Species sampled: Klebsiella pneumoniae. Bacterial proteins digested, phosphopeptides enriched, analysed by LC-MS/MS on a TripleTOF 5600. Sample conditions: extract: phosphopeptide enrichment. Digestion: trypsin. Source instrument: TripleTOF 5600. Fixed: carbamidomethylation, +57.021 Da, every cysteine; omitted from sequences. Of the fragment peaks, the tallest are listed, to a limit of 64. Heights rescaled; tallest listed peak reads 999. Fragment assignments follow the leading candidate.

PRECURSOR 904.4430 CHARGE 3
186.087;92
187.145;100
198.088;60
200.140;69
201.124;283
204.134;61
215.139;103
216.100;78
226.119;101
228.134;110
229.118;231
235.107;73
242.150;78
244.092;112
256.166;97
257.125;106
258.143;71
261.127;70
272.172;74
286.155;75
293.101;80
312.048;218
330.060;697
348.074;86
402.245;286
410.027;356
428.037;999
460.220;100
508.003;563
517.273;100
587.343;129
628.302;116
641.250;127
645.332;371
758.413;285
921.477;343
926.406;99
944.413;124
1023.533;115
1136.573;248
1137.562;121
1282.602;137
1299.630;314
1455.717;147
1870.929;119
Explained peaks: 402.245 y3 +NLR, 517.273 y4 +D, 645.332 y5 +Q, 758.413 y6 +I, 921.477 y7 +Y, 1136.573 y9 +NT, 1299.630 y10 +Y, 1455.717 y12 +GV, 286.155 b2 +VW, 944.413 b10, 628.302 y5-NH3, 1282.602 y10-NH3, 926.406 b10-H2O, 198.088 int TGG-H2O, 216.100 int TGG, 256.166 int AAL, 257.125 int AQG
Best match: VWTGGGDEAALAQGVYNTYIQDNLR
Confidence: high
Precursor mass error: +3.1 ppm
Matched intensity: 36%
Backbone bonds with an ion: 10 of 24
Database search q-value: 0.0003
Neutral mass: 2710.307 Da